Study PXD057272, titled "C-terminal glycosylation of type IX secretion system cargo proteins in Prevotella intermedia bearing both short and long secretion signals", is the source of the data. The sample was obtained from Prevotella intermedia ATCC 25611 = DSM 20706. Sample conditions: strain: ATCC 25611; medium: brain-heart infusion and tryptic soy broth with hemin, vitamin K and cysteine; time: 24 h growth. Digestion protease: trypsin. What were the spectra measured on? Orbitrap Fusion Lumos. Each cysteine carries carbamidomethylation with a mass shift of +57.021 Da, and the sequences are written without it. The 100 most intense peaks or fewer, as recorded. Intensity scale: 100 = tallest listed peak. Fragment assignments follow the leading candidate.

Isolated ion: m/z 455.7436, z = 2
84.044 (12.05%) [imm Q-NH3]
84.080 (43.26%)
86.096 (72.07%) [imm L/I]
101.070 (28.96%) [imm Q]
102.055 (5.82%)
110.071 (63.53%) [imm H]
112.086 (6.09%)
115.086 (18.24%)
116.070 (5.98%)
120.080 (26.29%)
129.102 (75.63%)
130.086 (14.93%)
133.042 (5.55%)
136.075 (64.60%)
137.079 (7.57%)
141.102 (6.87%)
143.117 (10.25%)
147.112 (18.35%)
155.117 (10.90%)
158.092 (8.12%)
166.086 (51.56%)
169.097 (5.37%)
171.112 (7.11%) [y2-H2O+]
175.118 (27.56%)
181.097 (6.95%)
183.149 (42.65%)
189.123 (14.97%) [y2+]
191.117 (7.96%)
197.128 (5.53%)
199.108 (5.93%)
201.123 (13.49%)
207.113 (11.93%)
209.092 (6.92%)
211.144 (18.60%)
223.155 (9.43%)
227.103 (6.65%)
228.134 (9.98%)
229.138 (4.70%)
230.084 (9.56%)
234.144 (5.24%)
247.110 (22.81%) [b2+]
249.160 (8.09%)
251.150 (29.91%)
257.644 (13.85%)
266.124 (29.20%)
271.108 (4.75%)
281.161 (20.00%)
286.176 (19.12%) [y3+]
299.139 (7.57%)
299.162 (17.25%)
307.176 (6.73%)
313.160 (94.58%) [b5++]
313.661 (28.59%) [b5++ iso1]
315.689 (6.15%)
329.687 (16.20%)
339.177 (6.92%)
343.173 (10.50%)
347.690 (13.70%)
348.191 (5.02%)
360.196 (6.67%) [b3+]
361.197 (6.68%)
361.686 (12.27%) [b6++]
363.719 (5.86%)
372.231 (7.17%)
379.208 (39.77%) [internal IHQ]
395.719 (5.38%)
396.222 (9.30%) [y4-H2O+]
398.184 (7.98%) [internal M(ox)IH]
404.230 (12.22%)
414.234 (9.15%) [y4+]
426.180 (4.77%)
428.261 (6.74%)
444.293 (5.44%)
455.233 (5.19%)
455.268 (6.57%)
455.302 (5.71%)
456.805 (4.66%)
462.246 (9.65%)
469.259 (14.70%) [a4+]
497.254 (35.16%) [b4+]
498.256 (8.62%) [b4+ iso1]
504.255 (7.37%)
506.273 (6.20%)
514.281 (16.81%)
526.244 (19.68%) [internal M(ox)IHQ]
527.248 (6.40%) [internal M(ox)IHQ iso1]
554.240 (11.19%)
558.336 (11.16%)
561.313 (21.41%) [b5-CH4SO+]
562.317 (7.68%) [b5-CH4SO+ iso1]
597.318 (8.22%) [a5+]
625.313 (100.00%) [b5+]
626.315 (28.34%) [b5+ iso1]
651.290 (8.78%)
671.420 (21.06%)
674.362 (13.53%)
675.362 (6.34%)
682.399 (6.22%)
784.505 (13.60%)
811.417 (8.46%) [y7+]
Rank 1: VM(ox)IHQPLG
Estimated confidence: very strong, 99%
Other contenders: n/a
Modifications: oxidation on M2; Molecular formula: C40H67N11O11S; Bonds covered: 6 of 7; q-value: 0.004; Species: Prevotella intermedia; Cleavage: one end was not made by the enzyme; Stretches of unproven order: L7-G8